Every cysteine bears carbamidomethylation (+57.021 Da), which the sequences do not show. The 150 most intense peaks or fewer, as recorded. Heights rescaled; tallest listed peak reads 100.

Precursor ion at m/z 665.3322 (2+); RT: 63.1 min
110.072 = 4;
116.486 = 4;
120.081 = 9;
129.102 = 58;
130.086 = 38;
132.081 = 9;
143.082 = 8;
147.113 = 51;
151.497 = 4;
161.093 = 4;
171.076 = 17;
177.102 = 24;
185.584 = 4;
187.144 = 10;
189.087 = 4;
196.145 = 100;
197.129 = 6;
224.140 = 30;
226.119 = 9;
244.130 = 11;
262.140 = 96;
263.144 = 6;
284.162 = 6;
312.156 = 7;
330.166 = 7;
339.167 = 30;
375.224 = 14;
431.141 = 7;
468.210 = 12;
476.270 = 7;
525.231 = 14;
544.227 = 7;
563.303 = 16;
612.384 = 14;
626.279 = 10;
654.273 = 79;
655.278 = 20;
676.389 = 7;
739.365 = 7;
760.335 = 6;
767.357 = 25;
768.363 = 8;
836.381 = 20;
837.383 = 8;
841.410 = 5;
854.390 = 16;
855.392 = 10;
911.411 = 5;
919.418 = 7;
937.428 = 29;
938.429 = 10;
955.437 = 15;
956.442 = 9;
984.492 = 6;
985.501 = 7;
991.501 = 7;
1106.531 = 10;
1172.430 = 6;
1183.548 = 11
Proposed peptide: QLD[Dehydrated]EGEISTIDK
ID confidence: 0.65
Close rivals: nothing close
Precursor neutral mass: 1328.650 Da
Peak identities: y1-H2O at 129.102, y1-NH3 at 130.086, y1 at 147.113, internal-ST-CO at 161.093, internal-ST-H2O at 171.076, internal-ST at 189.087, b2-H2O at 224.140, y2-H2O at 244.130, y2 at 262.140, y2 13C at 263.144, internal-EIS-H2O at 312.156, internal-EIS at 330.166, b3 at 339.167, y3 at 375.224, b4 at 468.210, y4 at 476.270, b5 at 525.231, y5 at 563.303, a6 at 626.279, b6 at 654.273, b6 13C at 655.278, y6 at 676.389, a7 at 739.365, b7 at 767.357, b7 13C at 768.363, b8-H2O at 836.381, b8-H2O 13C at 837.383, b8 at 854.390, b8 13C at 855.392, b9-H2O at 937.428, b9-H2O 13C at 938.429, b9 at 955.437, b9 13C at 956.442, y9 at 991.501, b11 at 1183.548

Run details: Sampled organism(s): Homo sapiens. Proteins bound to the tagged peptide were pulled down from two endometrial cancer cell lines with anti-HA antibody and compared with IgG control pull-downs to find interaction partners. Sample conditions: strain: Ishikawa; material: cells; treatment: anti-HA immunoprecipitation. Proteins were subjected to digestion with trypsin. Spectra were acquired by HCD fragmentation; the instrument was LTQ Orbitrap Elite.